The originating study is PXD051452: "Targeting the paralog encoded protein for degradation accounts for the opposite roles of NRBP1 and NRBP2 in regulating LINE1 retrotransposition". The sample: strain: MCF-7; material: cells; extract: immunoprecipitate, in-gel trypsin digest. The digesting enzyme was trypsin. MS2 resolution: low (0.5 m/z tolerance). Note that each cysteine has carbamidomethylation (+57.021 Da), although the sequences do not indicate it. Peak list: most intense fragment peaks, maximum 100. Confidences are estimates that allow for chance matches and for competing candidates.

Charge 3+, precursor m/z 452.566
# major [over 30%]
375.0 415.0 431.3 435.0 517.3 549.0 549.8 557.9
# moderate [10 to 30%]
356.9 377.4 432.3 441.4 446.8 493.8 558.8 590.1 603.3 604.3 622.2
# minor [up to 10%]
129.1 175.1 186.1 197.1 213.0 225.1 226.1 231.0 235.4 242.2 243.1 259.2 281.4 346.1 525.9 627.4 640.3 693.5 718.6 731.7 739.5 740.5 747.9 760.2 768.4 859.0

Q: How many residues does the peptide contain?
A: Residue count: 11.

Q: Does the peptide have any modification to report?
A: Yes, modified as follows: oxidation on M4.

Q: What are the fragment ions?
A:
175.1,y(1)+ +R
603.3,y(5)+
740.5,y(6)+ +H
493.8,y(8)++ +M(+15.99)V
557.9,y(9)++ +Q
622.2,y(10)++ +K
415.0,y(10)+++
242.2,b(2)+ +LK
517.3,b(4)+ +QM(+15.99)
377.4,b(6)++ +VH
549.0,y(9)-H2O++
225.1,b(2)-NH3+
446.8,prec-H2O+++

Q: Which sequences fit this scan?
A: LKQM(+15.99)VHEGNQR 0.99

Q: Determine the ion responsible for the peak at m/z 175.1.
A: m/z 175.1: y(1)+, the last residue (R), charge 1+.

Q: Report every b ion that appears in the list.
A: b2, b4 and b6.

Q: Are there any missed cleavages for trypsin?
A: 1 missed: after K2.

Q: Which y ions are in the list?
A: y1, y5, y6, y8, y9 and y10.